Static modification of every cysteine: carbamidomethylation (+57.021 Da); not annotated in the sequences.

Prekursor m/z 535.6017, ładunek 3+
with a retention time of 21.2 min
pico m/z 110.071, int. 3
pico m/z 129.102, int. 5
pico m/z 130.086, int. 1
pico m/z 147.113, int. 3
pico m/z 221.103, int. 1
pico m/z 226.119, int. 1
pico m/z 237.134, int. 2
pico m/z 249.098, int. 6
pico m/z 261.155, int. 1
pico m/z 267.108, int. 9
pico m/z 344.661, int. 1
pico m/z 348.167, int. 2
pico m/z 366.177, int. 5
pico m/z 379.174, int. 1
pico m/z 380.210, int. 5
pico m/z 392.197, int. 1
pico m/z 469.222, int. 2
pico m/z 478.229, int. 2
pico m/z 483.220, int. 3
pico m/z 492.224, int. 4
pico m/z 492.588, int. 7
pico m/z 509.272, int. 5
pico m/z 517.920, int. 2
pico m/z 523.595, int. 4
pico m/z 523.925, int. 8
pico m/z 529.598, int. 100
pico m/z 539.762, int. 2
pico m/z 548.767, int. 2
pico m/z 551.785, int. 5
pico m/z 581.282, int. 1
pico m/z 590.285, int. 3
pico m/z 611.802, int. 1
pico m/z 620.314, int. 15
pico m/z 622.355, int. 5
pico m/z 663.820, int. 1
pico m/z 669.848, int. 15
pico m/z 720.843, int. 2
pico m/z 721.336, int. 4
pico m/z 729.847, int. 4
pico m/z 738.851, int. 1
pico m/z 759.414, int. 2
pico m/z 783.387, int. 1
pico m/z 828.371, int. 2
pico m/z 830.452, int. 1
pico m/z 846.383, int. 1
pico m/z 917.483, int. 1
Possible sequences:
  EHVHNASAHLTFNK	high, 99%
Molecular formula: C70H105N23O21
Calculated monoisotopic mass: 1603.7855 Da
Intensity explained: 90%
Residues the ladder does not order: N5-A6, T11-F12
Fragment annotation: 110.071 is immonium H; 129.102 is y1-H2O; 130.086 is y1-NH3; 147.113 is y1; 237.134 is internal HV; 249.098 is b2-H2O; 261.155 is y2; 267.108 is b2; 344.661 is b6++; 348.167 is b3-H2O; 366.177 is b3; 379.174 is b7-H2O++; 380.210 is y6++; 483.220 is b9-H2O++; 492.224 is b9++; 492.588 is y13+++; 509.272 is y4; 529.598 is p-H2O+++; 539.762 is b10-H2O++; 548.767 is b10++; 551.785 is y10++; 590.285 is b11-H2O++; 611.802 is y11-NH3++; 620.314 is y11++; 622.355 is y5; 663.820 is b12-H2O++; 669.848 is y12++; 720.843 is b13-H2O++; 721.336 is b13-NH3++; 729.847 is b13++; 759.414 is y6; 828.371 is b8-H2O; 830.452 is y7; 846.383 is b8; 917.483 is y8

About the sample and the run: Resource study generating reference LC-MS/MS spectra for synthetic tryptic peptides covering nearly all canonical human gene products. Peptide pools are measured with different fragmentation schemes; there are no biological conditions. Fragmentation method: HCD. No biological sample was used; the peptides were synthesised.